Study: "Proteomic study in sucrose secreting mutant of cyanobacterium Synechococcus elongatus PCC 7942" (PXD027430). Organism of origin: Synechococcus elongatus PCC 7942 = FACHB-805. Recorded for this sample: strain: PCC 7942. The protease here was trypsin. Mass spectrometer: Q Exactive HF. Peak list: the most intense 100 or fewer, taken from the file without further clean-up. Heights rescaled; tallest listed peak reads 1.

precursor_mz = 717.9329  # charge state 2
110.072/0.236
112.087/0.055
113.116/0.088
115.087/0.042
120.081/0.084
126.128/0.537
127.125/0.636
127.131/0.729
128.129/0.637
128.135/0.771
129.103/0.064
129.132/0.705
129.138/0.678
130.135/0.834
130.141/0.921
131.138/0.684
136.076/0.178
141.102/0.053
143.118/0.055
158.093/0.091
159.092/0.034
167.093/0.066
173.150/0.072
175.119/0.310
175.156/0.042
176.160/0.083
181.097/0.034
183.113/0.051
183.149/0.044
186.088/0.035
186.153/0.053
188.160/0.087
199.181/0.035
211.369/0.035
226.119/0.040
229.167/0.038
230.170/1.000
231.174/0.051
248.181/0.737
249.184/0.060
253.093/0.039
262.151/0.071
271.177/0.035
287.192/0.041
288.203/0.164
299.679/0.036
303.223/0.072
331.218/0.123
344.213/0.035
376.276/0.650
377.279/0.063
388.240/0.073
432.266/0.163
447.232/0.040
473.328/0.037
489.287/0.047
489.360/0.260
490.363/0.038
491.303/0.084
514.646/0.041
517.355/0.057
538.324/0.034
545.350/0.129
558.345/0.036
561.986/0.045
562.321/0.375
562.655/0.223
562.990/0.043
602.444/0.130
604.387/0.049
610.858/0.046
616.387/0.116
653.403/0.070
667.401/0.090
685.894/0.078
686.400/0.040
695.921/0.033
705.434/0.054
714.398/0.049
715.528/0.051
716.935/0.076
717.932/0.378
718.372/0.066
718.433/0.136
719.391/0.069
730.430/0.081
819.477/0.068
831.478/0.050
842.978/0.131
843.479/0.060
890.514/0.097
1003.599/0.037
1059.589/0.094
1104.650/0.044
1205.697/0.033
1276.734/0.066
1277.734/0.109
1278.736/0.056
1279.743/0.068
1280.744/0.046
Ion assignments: y1 +K(+229.16) (376.28) | y2 +D (491.30) | y3 +L (604.39) | y4 +T (705.43) | y5 +N (819.48) | y6 +A (890.51) | y7 +L (1003.60) | y8 +T (1104.65) | b1 +(+229.16)-T (331.22) | b2 +T (432.27) | b3 +L (545.35) | b4 +A (616.39) | b5 +N (730.43) | b6 +T (831.48) | b8 +LD (1059.59) | y4-H2O 2+ (344.21) | a1 (303.22) | a3 (517.36) | prec 2+ (717.93) | whole tag (230.17) | reporter (126.13) | reporter (127.13) | reporter (127.13) | reporter (128.13) | reporter (128.14) | reporter (129.13) | reporter (129.14) | reporter (130.14) | reporter (130.14) | reporter (131.14) | whole tag isotope (231.17) | y1 isotope (377.28) | prec 2+ isotope (718.43)
Best match: (+229.16)-TTLANTLDK(+229.16)
ID confidence: 99%
Precursor error: +1.2 ppm
Share of listed intensity explained: 65%
From protein: Thioredoxin 1 (trxA, P12243)
Location: 97-105
Protein's organism: Synechococcus elongatus
Measured neutral mass: 1433.851 Da
Order not shown by the fragments: none